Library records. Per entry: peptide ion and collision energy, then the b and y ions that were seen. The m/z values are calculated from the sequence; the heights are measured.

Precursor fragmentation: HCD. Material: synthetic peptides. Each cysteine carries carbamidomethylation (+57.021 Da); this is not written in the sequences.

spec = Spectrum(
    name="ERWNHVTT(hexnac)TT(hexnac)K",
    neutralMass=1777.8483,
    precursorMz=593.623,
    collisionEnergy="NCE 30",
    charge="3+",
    msms=[(723.332,100,"b5"),(362.170,92,"b5^2"),(822.401,66,"b6"),(586.273,39,"b4"),(147.113,38,"y1"),(411.704,34,"b6^2"),(614.291,26,"b8^2"),(286.151,22,"b2"),(923.448,18,"b7"),(462.228,10,"b7^2"),(1227.575,8,"b8")]
)

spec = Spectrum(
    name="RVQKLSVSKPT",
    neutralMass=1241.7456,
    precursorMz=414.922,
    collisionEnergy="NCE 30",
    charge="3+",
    msms=[(512.330,100,"b4"),(313.211,83,"b5^2"),(217.118,80,"y2"),(618.346,56,"y6"),(384.235,52,"b3"),(513.825,45,"b9^2"),(256.177,27,"b2"),(531.314,26,"y5"),(120.066,20,"y1"),(432.245,19,"y4"),(345.213,12,"y3"),(898.547,11,"b8"),(356.727,10,"b6^2"),(731.430,9,"y7"),(811.515,9,"b7"),(625.414,8,"b5"),(256.669,7,"b4^2")]
)

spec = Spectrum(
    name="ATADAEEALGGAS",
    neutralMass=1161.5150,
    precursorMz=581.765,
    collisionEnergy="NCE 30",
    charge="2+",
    msms=[(106.050,100,"y1"),(177.087,64,"y2"),(759.316,62,"b8"),(173.092,50,"b2"),(291.130,47,"y4"),(688.278,31,"b7"),(359.156,24,"b4"),(986.443,24,"b11"),(404.214,22,"y5"),(872.400,17,"b9"),(475.251,14,"y6"),(430.193,10,"b5"),(559.236,10,"b6"),(604.294,10,"y7"),(234.108,9,"y3")]
)

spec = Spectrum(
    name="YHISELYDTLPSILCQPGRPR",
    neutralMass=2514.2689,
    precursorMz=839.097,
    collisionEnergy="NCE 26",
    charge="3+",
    msms=[(301.130,100,"b2"),(1108.081,73,"y19^2"),(1051.539,69,"y18^2"),(414.214,42,"b3"),(886.959,21,"y15^2"),(747.914,19,"y13^2"),(943.501,17,"y16^2"),(1008.023,11,"y17^2"),(805.428,10,"y14^2"),(743.372,9,"b6"),(630.288,7,"b5"),(501.246,5,"b4"),(640.848,5,"y11^2"),(272.172,2,"y2"),(697.390,2,"y12^2"),(906.436,2,"b7"),(1021.463,2,"b8"),(1280.689,1,"y11")]
)

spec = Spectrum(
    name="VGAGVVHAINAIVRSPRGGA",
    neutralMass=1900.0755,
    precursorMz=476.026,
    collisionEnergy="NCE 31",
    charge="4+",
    msms=[(601.356,100,"b13^2"),(641.373,50,"y13^2"),(709.902,47,"y14^2"),(473.604,42,"y14^3"),(582.336,29,"y18^3"),(605.854,24,"y12^2"),(558.657,22,"y17^3"),(759.437,22,"y15^2"),(549.312,17,"y11^2"),(506.627,16,"y15^3"),(157.097,15,"b2"),(285.156,12,"b4"),(228.134,6,"b3"),(539.650,6,"y16^3"),(457.252,5,"y5"),(400.230,4,"y8^2"),(456.772,4,"y9^2"),(492.291,4,"y10^2"),(350.696,3,"y7^2"),(384.224,3,"b5"),(691.389,2,"b8"),(837.482,2,"y17^2"),(620.352,1,"b7")]
)

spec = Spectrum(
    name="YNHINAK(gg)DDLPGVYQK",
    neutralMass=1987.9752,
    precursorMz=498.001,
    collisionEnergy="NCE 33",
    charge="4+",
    msms=[(346.192,100,"y6^2"),(691.377,98,"y6"),(594.325,86,"y5"),(438.235,50,"y3"),(415.172,46,"b3"),(528.257,27,"b4"),(713.337,25,"b6"),(642.299,21,"b5"),(147.113,19,"y1"),(275.171,16,"y2"),(537.303,15,"y4"),(593.268,11,"b9^2"),(278.114,6,"b2"),(731.370,6,"y12^2"),(649.810,5,"b10^2"),(955.474,5,"b7"),(321.653,4,"b5^2"),(674.349,4,"y11^2"),(1070.501,4,"b8"),(1185.528,4,"b9"),(478.241,3,"b7^2"),(535.754,3,"b8^2"),(219.621,2,"y3^2"),(460.248,2,"y8^2")]
)

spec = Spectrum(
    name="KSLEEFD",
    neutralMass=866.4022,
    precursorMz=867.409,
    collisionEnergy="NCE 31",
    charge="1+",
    msms=[(587.304,100,"b5"),(458.261,70,"b4"),(734.372,63,"b6"),(329.218,34,"b3"),(281.113,26,"y2"),(216.134,16,"b2"),(410.156,14,"y3"),(134.045,13,"y1"),(539.198,9,"y4")]
)

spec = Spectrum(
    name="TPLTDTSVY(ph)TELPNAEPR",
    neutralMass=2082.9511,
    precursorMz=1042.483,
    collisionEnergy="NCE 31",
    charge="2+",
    msms=[(683.347,100,"y6"),(272.172,44,"y2"),(1269.551,44,"y10"),(528.266,26,"b5"),(1026.521,26,"y9"),(1455.652,25,"y12"),(1368.620,22,"y11"),(312.192,20,"b3"),(796.431,20,"y7"),(413.239,15,"b4"),(1556.699,14,"y13"),(1671.726,14,"y14"),(199.108,13,"b2"),(629.314,7,"b6"),(1772.774,7,"y15"),(925.474,6,"y8"),(472.251,4,"y4")]
)

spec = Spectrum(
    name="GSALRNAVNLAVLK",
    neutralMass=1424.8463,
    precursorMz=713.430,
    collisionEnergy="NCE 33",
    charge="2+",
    msms=[(1067.596,100,"b11"),(260.197,93,"y2"),(1166.664,91,"b12"),(498.783,78,"b10^2"),(883.474,57,"b9"),(147.113,56,"y1"),(442.241,46,"b9^2"),(534.301,42,"b11^2"),(1279.748,34,"b13"),(359.265,30,"y3"),(769.432,25,"b8"),(996.559,24,"b10"),(485.283,22,"b5"),(430.302,16,"y4"),(670.363,9,"b7"),(543.386,6,"y5"),(657.429,6,"y6"),(583.836,5,"b12^2"),(941.578,5,"y9"),(599.326,4,"b6"),(329.182,2,"b4"),(385.219,2,"b8^2"),(216.098,1,"b3"),(756.498,1,"y7")]
)

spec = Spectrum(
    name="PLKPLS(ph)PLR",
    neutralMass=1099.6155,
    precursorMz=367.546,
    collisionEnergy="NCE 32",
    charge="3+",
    msms=[(385.256,100,"y3"),(211.144,67,"b2"),(175.119,59,"y1"),(381.699,32,"y6^2"),(288.203,25,"y2"),(193.132,19,"y3^2"),(762.391,19,"y6"),(339.239,9,"b3"),(445.747,6,"y7^2"),(552.254,6,"y4")]
)

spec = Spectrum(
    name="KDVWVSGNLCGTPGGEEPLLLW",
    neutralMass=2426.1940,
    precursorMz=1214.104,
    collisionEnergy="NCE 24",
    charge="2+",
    msms=[(1055.517,100,"b20^2"),(1112.059,93,"b21^2"),(1110.583,65,"y10"),(998.975,46,"b19^2"),(1317.626,41,"b12"),(641.402,39,"y5"),(628.345,22,"b5"),(318.181,13,"y2"),(893.907,13,"b17^2"),(205.097,11,"y1"),(1159.556,11,"b10"),(343.198,9,"b3"),(529.277,7,"b4"),(770.445,7,"y6"),(772.399,7,"b7"),(942.433,7,"b18^2"),(715.377,6,"b6"),(886.442,6,"b8")]
)